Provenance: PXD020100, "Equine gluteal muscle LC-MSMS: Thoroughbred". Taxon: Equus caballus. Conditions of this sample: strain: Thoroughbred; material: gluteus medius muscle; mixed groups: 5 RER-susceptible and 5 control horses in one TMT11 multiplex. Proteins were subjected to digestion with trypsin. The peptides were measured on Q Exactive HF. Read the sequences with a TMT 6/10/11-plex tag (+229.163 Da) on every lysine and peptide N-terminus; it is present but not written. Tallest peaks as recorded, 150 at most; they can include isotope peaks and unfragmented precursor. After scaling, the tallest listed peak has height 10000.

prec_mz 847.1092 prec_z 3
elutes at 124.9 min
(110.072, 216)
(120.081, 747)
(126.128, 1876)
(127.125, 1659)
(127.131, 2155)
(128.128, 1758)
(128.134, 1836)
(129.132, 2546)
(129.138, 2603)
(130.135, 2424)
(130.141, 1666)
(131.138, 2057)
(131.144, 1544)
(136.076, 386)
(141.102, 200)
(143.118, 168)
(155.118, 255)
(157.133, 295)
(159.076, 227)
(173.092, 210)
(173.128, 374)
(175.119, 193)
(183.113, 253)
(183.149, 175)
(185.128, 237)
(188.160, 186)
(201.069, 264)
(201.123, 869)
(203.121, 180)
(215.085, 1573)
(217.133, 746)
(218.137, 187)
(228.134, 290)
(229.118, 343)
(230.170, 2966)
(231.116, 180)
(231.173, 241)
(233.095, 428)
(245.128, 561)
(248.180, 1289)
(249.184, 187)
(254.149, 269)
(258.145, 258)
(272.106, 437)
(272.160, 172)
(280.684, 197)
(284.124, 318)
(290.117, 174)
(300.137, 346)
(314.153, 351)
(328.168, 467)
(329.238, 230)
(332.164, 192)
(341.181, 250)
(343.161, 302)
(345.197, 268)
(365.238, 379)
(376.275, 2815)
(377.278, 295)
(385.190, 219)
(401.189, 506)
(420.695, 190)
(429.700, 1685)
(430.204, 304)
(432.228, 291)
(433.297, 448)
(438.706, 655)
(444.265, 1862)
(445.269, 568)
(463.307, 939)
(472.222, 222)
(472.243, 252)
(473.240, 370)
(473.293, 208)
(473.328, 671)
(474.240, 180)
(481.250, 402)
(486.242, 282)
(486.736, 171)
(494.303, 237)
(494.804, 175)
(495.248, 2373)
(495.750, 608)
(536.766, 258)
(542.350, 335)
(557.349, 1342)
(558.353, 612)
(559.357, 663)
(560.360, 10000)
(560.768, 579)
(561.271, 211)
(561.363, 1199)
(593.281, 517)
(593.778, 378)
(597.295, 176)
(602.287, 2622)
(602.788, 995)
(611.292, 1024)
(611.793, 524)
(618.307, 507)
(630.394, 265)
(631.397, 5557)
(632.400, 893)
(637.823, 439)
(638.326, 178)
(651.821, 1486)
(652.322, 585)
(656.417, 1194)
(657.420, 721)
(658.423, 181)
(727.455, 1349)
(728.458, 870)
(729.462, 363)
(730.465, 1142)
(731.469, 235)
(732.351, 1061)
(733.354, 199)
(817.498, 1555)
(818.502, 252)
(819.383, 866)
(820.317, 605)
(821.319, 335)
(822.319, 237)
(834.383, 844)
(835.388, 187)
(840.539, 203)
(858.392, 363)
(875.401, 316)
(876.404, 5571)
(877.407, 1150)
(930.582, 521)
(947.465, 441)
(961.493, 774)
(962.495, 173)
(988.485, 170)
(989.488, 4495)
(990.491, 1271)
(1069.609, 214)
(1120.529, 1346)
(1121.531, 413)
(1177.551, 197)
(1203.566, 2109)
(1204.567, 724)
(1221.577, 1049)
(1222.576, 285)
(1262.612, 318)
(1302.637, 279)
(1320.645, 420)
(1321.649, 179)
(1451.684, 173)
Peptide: DSWNSGIMTVMSALSVAPSK
Estimated confidence: very strong, 99%
Elemental formula: C105[13C]8H185N25[15N]2O34S2
Calculated mass: 2538.3228 Da
Error: -6.7 ppm
Share of listed intensity explained: 65%
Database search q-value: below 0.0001
Protein match: MICOS complex subunit MIC13 (MICOS13, F6R4Q2)
Location: 100-119
Taxon: Equus caballus
Observed mass: 2538.306 Da
Residues the ladder does not order: S12-A13
Annotation:
560.360  y3
876.404  b6
631.397  y4
989.488  b7
230.170  whole tag
376.275  y1
129.138  tag reporter
129.132  tag reporter
130.135  tag reporter
127.131  tag reporter
1203.566  b9-H2O
131.138  tag reporter
126.128  tag reporter
128.134  tag reporter
128.128  tag reporter
130.141  tag reporter
127.125  tag reporter
215.085  internal MT-H2O
817.498  y6
131.144  tag reporter
1120.529  b8
990.491  b7 M+1
561.363  y3 M+1
877.407  b6 M+1
730.465  y5
732.351  b4
1221.577  b9
463.307  y2
632.400  y4 M+1
201.123  internal TV
819.383  b5
961.493  a7
1204.567  b9-H2O M+1
930.582  y7
618.307  b3
272.106  internal MSA-H2O
233.095  internal MT
1320.645  b10
1121.531  b8 M+1
173.128  internal TV-CO
858.392  b6-H2O
314.153  internal MTV-H2O
542.350  y3-H2O
157.133  internal AL-CO
377.278  y1 M+1
432.228  b2
1222.576  b9 M+1
1302.637  b10-H2O
254.149  internal SAL-H2O
345.197  b1
258.145  internal SGI
183.113  internal TV-H2O
818.502  y6 M+1
231.173  whole tag M+1
185.128  internal AL
731.469  y5 M+1
159.076  internal SA
733.354  b4 M+1
280.684  y3++
332.164  internal MTV
203.121  internal VM-CO
231.116  internal VM
1321.649  b10 M+1
290.117  internal MSA
962.495  a7 M+1
1451.684  b11
272.160  internal SAL